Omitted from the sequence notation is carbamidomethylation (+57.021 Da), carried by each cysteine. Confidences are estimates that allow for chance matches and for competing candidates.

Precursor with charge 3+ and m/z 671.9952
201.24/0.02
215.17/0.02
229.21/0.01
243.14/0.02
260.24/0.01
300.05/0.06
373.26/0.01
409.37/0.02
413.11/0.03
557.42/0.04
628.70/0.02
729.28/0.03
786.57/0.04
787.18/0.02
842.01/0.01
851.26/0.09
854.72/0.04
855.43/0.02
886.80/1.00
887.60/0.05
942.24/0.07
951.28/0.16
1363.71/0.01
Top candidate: IEAEDTSLLDKM[Oxidation]QDYVK
Assignment confidence: strong
PTMs: oxidation on M12; Elemental formula: C86H140N20O33S; Error: +1.3 ppm; Explained intensity: 73%; Cleavages seen: 4 of 16; Observed mass: 2012.964 Da; Peptide ends: one end was not made by the enzyme; Order not fixed by the main ion series: D5-K17
Assigned peaks: b2 = 243.14, y13^2 = 786.57, y14^2 = 851.26, y15^2 = 886.80, y16^2 = 951.28

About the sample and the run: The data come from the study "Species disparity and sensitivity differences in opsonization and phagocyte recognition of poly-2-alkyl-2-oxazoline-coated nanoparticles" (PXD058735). Digestion was done with trypsin. Note that the data were acquired on LTQ Orbitrap with CID fragmentation. Fragment m/z values are accurate only to about 0.5.